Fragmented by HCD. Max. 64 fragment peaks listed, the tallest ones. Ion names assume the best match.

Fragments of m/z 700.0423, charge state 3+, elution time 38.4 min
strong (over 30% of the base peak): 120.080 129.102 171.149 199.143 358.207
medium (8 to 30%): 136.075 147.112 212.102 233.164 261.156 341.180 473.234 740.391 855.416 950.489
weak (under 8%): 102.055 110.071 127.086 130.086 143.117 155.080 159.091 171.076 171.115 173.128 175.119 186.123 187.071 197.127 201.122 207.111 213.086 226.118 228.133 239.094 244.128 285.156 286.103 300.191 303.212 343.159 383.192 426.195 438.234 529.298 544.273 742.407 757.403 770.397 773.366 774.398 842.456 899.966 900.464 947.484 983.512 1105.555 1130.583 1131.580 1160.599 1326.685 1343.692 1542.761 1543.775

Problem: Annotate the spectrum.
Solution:
| m/z | ion |
|---|---|
| 147.112 | y1 |
| 261.156 | y2 |
| 358.207 | y3 |
| 473.234 | y4 |
| 544.273 | y5 |
| 740.391 | y7 |
| 855.416 | y8 |
| 983.512 | y9 |
| 1130.583 | y10 |
| 1343.692 | y12 |
| 757.403 | y14(2+) |
| 842.456 | y16(2+) |
| 899.966 | y17(2+) |
| 950.489 | y18(2+) |
| 199.143 | b2 |
| 300.191 | b3 |
| 129.102 | y1-H2O |
| 130.086 | y1-NH3 |
| 244.128 | y2-NH3 |
| 341.180 | y3-NH3 |
| 171.149 | a2 |
| 173.128 | internal-VT-CO |
| 187.071 | internal-AD |
| 197.127 | internal-PV |
| 201.122 | internal-VT |
| 212.102 | internal-PN |
| 213.086 | internal-DP |
| 228.133 | internal-IN |
| 285.156 | internal-GIN |
| 343.159 | internal-N[Deamidated]GLG |
| 383.192 | internal-DPVA |
| 120.080 | immonium F |
| 900.464 | y17(2+) isotope |
| 1131.580 | y10 isotope |

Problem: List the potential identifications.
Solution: VVTN[Deamidated]GLGINVFKDPVADPNK [secure, 99%]

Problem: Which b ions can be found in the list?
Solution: b2 and b3.

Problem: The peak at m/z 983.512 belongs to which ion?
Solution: The peak at m/z 983.512 belongs to y9, i.e. the last 9 residues (KDPVADPNK), charge 1+.

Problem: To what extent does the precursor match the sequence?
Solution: The m/z should be 700.0441 in theory, so the error is -2.6 ppm.

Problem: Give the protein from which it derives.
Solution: Nicotinamide phosphoribosyltransferase (NAMPT, P43490), residues 404 to 423.